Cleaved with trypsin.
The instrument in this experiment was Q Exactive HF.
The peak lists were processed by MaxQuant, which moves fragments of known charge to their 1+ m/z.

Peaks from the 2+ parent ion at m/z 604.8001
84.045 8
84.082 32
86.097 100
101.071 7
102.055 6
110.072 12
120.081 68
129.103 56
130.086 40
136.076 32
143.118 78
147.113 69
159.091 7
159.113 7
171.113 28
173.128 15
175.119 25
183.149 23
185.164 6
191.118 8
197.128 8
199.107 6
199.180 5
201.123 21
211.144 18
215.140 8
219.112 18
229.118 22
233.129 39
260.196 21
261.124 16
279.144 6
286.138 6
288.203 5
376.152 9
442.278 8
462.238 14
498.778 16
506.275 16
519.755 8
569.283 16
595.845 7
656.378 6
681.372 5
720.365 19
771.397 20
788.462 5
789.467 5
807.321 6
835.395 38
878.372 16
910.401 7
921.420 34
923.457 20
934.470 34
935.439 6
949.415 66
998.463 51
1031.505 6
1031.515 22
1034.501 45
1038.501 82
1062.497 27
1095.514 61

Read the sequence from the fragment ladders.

From precursor m/z 604.8001 and charge 2+, the neutral mass comes to 1207.586 Da.

The y ladder begins at 19.018 (water plus a proton) and is read from the C-terminus:
y1 175.119: +156.101 = R
y2 288.203: +113.084 = L/I
y4 506.275: +218.072 = possibly A + M(+15.99), or M + S (order not shown)
y6 720.365: +214.090 = possibly D + V (order not shown)
y7 835.395: +115.030 = D
y8 998.463: +163.068 = Y
y9 1095.514: +97.051 = P
From the last y ion up to MH+: 113.08 = L/I

Together the steps give LPYD[214.090][218.072]LR, with each open stretch written as its mass. Each L may be isoleucine.

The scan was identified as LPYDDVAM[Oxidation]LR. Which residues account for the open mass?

DV accounts for the 214.090 gap (calc. 214.095).
AM[Oxidation] accounts for the 218.072 gap (calc. 218.073).
Peptide mass: 1207.591 Da (calculated).

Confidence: almost certain, 99%
Assigned peaks:
* 86.097 = L/I immonium
* 136.076 = Y immonium
* 175.119 = y_1
* 183.149 = a_2
* 211.144 = b_2
* 286.138 = int(DVA)
* 288.203 = y_2
* 376.152 = int(PYD)
* 442.278 = y_4-CH4SO
* 506.275 = y_4
* 720.365 = y_6
* 771.397 = y_7-CH4SO
* 835.395 = y_7
* 998.463 = y_8
* 1031.515 = y_9-CH4SO
* 1095.514 = y_9